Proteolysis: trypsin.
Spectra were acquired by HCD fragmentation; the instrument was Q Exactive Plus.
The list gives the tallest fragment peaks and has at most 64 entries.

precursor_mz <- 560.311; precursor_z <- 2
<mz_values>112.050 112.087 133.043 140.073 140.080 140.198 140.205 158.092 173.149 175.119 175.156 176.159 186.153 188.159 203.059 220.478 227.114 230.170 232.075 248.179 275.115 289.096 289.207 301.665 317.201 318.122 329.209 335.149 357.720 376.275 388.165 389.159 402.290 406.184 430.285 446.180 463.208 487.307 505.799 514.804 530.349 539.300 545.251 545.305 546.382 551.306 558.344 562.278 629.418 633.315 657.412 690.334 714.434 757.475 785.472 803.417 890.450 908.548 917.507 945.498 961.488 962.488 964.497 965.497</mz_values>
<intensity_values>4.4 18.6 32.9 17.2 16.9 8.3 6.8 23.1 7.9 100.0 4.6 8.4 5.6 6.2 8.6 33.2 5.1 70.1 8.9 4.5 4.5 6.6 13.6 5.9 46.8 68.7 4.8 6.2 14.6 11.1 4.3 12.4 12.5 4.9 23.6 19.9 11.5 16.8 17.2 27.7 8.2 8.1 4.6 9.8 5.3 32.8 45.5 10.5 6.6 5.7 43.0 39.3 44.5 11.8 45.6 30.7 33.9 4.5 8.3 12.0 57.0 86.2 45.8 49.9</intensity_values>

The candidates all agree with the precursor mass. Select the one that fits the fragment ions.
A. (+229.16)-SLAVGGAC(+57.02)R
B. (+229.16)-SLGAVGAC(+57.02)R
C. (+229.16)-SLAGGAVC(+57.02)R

(B)
Matched b and y ions per candidate: 12 for A, 16 for B and 10 for C.

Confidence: high
Peaks accounted for: {"175.119": "y1+", "230.170": "intact tag", "318.122": "y2-NH3+", "317.201": "b1+", "785.472": "b7+", "558.344": "b4+", "714.434": "b6+", "657.412": "b5+", "690.334": "y7+", "133.043": "imm(C(cam))", "551.306": "precursor-H2O++", "803.417": "y8+", "430.285": "b2+", "158.092": "y1-NH3+", "446.180": "y4-NH3+", "112.087": "imm(R-NH3)", "487.307": "b3+", "289.207": "a1+", "402.290": "a2+", "389.159": "y3-NH3+", "945.498": "b8+", "757.475": "a7+", "463.208": "y4+", "562.278": "y5+", "232.075": "internal AC(+57.02)", "917.507": "a8+", "530.349": "a4+", "629.418": "a5+", "289.096": "internal GAC(+57.02)", "335.149": "y2+", "633.315": "y6+", "406.184": "y3+", "545.251": "y5-NH3+", "388.165": "internal VGAC(+57.02)"}